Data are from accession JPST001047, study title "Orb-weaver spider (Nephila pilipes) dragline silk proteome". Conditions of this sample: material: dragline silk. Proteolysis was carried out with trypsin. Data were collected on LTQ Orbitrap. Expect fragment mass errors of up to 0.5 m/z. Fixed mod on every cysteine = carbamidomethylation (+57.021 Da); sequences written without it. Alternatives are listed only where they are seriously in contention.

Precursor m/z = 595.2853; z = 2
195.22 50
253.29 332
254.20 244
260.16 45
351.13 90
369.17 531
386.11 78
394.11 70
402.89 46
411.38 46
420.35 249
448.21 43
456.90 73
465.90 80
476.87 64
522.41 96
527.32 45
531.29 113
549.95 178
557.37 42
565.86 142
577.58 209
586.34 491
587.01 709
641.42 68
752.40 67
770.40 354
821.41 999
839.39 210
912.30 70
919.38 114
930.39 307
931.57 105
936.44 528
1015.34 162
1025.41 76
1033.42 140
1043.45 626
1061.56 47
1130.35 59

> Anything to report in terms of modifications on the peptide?
Negative.

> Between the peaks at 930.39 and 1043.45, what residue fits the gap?
The peaks are 113.06 apart, matching leucine or isoleucine (L/I) with residue mass 113.08.

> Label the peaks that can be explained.
260.16  y2 +IK
420.35  y3 +C
821.41  y7
411.38  y7^2+
936.44  y8 +D
1033.42  y9 +P
254.20  b2 +RP
369.17  b3 +D
527.32  b5 +GT
641.42  b6 +N
770.40  b7 +E
930.39  b8 +C
465.90  b8^2+
1043.45  b9 +I
522.41  b9^2+
531.29  y4-18
919.38  y8-17
351.13  b3-18
752.40  b7-18
912.30  b8-18
1025.41  b9-18
586.34  p-18^2+
931.57  b8 M+1

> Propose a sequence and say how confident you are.
1) RPDGTNECIK (0.99)

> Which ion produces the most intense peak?
The peak at m/z 821.41 is y7: the last 7 residues (GTNECIK), charge 1+.

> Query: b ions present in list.
b2, b3, b5, b6, b7, b8 and b9.

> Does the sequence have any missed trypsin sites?
Zero missed sites.